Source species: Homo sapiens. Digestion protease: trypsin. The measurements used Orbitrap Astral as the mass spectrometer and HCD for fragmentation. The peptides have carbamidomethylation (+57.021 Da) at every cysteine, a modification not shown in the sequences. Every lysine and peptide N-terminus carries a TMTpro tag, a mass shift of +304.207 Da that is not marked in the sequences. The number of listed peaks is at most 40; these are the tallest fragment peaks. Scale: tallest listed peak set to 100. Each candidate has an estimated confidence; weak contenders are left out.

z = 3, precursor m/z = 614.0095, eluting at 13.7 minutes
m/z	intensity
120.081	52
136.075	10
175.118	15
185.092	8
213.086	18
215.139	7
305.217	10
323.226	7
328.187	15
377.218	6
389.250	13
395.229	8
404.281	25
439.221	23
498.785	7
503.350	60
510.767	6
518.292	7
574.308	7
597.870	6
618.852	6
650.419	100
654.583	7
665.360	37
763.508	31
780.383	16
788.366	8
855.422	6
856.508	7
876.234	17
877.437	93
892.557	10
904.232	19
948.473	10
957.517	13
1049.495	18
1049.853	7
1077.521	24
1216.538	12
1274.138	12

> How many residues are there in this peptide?
13 amino acid residues.

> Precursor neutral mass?
1839.007 Da = 3 × (m/z − 1.00728).

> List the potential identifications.
VVFIEAPDFETLR
Match confidence: 99%
Could also be: none

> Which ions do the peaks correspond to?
[(120.081, "immonium F"), (175.118, "y1"), (185.092, "internal PD-CO"), (213.086, "internal PD"), (215.139, "internal TL"), (389.250, "y3"), (404.281, "b1"), (439.221, "y7++"), (503.350, "b2"), (518.292, "y4"), (650.419, "b3"), (665.360, "y5"), (763.508, "b4"), (780.383, "y6"), (877.437, "y7"), (948.473, "y8"), (1077.521, "y9")]

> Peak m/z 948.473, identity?
m/z 948.473 is y8: the last 8 residues (APDFETLR), charge 1+.

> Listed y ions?
y1, y3, y4, y5, y6, y7, y8 and y9.